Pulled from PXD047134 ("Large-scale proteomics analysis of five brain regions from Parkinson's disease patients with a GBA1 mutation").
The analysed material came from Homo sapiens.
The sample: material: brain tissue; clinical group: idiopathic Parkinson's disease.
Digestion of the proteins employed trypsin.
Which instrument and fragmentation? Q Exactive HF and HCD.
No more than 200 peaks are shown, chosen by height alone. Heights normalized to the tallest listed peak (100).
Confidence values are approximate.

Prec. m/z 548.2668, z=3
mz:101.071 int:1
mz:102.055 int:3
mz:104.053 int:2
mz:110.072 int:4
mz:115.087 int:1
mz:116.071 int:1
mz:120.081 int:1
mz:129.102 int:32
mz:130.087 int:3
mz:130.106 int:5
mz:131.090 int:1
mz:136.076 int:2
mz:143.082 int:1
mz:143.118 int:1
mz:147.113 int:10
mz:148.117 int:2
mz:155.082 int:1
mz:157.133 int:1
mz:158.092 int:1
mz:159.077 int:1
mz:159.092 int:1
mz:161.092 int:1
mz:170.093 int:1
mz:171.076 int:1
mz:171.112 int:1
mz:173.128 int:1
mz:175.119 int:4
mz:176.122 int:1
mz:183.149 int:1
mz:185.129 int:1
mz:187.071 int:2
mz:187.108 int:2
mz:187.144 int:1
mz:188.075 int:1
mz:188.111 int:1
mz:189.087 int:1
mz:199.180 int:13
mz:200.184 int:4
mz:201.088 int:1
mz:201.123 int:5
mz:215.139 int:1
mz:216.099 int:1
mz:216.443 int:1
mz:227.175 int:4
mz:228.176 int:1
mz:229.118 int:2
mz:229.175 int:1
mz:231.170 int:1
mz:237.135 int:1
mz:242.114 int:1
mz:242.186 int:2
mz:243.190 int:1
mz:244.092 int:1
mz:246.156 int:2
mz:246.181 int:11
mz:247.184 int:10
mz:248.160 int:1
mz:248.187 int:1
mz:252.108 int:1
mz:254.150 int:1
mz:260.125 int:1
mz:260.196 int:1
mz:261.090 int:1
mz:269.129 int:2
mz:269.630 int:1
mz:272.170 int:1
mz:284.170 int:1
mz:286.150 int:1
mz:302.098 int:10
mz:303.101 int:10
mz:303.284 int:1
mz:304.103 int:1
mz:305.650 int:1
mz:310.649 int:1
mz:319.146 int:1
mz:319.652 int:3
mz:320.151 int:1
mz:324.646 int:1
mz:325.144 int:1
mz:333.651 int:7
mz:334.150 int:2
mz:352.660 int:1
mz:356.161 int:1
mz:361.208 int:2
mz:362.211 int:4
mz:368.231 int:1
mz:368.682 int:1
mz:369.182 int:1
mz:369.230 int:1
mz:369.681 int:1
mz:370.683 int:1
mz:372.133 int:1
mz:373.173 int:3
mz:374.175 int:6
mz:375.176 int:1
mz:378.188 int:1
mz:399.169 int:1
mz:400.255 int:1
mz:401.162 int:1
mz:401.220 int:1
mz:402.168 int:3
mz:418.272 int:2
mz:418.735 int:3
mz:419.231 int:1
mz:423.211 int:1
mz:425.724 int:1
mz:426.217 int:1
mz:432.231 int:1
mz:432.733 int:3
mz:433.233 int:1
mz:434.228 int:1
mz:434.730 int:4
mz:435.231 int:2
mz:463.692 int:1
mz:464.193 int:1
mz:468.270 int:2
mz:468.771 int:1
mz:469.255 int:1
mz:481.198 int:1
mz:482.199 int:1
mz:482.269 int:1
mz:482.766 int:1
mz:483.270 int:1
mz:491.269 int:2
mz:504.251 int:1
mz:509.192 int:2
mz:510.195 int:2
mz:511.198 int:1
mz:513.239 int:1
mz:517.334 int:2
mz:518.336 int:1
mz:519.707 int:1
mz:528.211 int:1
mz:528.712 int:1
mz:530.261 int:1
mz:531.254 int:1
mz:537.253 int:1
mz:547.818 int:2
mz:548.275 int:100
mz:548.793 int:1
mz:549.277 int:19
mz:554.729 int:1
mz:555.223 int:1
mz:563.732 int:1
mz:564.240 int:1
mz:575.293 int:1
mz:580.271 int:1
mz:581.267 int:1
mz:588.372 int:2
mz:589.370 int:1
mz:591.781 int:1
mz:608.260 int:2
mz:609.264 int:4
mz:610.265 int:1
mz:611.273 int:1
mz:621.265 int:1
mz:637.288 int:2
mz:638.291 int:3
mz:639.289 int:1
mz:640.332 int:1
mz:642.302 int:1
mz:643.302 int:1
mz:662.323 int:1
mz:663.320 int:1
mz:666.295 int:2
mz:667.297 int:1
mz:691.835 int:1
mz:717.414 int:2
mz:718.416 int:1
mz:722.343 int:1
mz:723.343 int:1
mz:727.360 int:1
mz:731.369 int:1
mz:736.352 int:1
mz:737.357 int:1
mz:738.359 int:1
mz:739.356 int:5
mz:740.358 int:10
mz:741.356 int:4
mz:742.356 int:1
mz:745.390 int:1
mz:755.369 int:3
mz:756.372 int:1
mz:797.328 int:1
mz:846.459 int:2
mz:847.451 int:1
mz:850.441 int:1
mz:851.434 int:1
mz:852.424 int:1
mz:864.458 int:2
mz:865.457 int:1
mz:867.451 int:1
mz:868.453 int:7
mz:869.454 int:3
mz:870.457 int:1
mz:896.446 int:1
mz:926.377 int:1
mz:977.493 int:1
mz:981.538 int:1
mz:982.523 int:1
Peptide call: ERHNEMEEAVGTIK (99%)
Modifications: none | Chemical formula: C67H111N21O25S | Monoisotopic mass: 1641.7781 Da | Bond coverage: 10 of 13 | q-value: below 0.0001 | From protein: Serine/threonine-protein kinase MRCK beta (CDC42BPB, Q9Y5S2) | Protein positions: 746-759 | Precursor neutral mass: 1641.779 Da
Fragment ions: 102.055 is a1, 104.053 is imm(M), 110.072 is imm(H), 129.102 is y1-H2O, 130.087 is y1-NH3, 130.106 is y1-H2O iso1, 131.090 is y1-NH3 iso1, 147.113 is y1, 148.117 is y1 iso1, 201.123 is y4-NH3++, 242.186 is y2-H2O, 243.190 is y2-H2O iso1, 260.125 is b4-H2O++, 260.196 is y2, 269.129 is b4++, 269.630 is b4++ iso1, 286.150 is b2, 324.646 is b5-H2O++, 333.651 is b5++, 334.150 is b5++ iso1, 399.169 is b6++, 400.255 is y4-H2O, 423.211 is b3, 463.692 is b7++, 464.193 is b7++ iso1, 517.334 is y5, 518.336 is y5 iso1, 519.707 is b8-NH3++, 528.211 is b8++, 528.712 is b8++ iso1, 537.253 is b4, 554.729 is b9-H2O++, 555.223 is b9-NH3++, 563.732 is b9++, 588.372 is y6, 589.370 is y6 iso1, 666.295 is b5, 667.297 is b5 iso1, 717.414 is y7, 718.416 is y7 iso1, 797.328 is b6, 846.459 is y8, 926.377 is b7, 977.493 is y9